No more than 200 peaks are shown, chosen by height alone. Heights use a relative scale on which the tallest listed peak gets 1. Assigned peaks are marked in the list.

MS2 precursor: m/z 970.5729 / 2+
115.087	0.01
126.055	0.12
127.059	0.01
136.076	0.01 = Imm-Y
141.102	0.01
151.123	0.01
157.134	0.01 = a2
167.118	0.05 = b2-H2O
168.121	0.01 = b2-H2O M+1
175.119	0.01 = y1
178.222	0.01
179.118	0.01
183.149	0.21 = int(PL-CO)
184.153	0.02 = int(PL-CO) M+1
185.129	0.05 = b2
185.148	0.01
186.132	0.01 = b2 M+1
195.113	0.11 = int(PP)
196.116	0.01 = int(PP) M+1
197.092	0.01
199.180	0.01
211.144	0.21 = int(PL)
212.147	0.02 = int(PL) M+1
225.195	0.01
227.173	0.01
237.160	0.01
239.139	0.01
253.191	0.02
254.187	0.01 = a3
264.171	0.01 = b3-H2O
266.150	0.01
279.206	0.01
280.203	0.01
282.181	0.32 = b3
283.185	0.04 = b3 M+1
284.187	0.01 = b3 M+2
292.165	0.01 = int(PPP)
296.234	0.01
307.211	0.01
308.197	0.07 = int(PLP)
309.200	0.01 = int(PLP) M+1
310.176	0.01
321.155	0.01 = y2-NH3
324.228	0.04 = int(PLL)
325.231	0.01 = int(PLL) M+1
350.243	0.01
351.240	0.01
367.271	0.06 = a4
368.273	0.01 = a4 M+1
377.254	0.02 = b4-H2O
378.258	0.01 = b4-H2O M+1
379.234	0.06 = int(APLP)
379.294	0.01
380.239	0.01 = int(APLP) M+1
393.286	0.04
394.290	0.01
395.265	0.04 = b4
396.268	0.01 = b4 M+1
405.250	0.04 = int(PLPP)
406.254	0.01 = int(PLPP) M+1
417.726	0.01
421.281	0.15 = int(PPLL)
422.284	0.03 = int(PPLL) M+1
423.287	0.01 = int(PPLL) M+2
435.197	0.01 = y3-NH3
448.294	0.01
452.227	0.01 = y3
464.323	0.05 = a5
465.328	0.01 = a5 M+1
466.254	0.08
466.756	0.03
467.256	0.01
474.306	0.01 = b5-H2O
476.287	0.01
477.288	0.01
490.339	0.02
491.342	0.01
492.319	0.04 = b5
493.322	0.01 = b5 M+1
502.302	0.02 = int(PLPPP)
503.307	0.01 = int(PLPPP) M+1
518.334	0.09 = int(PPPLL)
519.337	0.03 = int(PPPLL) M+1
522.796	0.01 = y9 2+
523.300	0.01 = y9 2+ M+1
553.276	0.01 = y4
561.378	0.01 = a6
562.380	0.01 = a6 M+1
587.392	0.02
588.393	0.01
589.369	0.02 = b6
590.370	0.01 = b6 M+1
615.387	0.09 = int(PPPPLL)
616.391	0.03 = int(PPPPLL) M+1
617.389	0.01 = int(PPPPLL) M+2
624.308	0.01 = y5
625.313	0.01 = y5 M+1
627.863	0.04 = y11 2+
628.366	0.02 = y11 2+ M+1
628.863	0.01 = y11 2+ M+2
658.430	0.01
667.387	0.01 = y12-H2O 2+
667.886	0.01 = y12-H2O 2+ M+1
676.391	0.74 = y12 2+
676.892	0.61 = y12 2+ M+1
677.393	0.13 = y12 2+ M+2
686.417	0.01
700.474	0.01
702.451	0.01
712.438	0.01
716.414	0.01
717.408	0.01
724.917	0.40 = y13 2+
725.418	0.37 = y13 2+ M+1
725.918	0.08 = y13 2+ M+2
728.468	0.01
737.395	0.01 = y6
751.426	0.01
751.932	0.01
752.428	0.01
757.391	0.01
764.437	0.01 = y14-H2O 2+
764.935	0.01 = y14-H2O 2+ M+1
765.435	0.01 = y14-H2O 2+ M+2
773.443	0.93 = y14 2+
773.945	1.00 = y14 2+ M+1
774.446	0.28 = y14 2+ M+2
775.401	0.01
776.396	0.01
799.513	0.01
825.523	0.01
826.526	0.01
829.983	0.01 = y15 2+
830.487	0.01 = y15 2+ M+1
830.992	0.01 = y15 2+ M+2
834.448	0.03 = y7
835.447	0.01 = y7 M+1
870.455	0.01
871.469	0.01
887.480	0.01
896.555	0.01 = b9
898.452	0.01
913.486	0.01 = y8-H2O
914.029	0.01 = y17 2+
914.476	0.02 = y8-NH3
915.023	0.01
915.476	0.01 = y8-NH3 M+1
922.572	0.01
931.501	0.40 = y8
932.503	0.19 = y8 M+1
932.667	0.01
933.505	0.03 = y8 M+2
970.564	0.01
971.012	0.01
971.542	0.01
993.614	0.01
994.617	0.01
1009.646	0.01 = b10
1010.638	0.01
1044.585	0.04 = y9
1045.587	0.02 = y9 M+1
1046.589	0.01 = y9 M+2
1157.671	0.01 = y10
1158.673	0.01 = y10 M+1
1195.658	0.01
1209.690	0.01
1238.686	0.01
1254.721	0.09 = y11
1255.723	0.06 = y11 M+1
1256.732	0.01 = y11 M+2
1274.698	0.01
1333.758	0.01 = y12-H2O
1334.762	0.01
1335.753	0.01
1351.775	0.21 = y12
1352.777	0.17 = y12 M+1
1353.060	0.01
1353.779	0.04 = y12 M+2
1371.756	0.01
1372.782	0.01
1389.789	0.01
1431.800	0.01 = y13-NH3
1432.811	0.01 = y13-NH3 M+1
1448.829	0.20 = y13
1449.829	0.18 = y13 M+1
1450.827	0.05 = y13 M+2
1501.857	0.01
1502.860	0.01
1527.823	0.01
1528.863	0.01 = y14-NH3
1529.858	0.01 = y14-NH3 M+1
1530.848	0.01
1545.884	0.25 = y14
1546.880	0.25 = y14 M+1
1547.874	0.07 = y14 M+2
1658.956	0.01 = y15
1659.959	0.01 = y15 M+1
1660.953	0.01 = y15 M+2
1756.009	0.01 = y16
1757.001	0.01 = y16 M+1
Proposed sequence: IAPLPPPPLLPPLATNYR
Reliability: 99%
Modifications: none; Theoretical neutral mass: 1939.1295 Da; Precursor error: +0.9 ppm; Explained intensity: 94%

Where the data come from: Sample details: run type: standard. The experiment used HCD for fragmentation. No biological sample was used; the peptides were synthesised.